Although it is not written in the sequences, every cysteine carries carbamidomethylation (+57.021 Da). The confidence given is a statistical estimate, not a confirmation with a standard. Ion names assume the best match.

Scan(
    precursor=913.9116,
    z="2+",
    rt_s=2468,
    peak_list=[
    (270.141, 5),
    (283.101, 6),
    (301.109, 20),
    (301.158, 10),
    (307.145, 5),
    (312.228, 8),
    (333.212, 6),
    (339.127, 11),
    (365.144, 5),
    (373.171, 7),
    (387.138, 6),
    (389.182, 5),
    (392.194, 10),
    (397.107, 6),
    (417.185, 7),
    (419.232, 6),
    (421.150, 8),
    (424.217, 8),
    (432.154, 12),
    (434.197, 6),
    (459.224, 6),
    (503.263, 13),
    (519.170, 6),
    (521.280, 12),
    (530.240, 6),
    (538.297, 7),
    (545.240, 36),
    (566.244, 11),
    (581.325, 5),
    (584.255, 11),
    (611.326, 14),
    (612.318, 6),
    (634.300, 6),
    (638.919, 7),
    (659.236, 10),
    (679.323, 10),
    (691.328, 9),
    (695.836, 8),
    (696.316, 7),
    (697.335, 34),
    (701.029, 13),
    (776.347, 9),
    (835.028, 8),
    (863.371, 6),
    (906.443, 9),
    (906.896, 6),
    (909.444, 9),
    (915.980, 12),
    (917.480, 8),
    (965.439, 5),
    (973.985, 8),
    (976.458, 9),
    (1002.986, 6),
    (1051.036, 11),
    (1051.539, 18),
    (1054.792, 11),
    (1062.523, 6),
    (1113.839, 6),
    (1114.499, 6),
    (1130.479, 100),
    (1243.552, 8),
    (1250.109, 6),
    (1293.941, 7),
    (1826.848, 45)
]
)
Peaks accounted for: 1130.48 y9, 1243.55 y10, 584.26 b5, 697.34 b6, 566.24 b5-H2O, 679.32 b6-H2O, 419.23 internal-GTFI
Top hit: MFGTFIPEVDEEPCR (low)
Precursor neutral mass: 1825.809 Da

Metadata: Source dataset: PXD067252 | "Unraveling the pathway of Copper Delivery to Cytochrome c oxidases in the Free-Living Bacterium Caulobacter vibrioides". Organism(s): Caulobacter vibrioides NA1000. Recorded for this sample: strain: NA1000; material: whole cells. Digestion enzyme: trypsin. The experiment used timsTOF Pro as its mass spectrometer.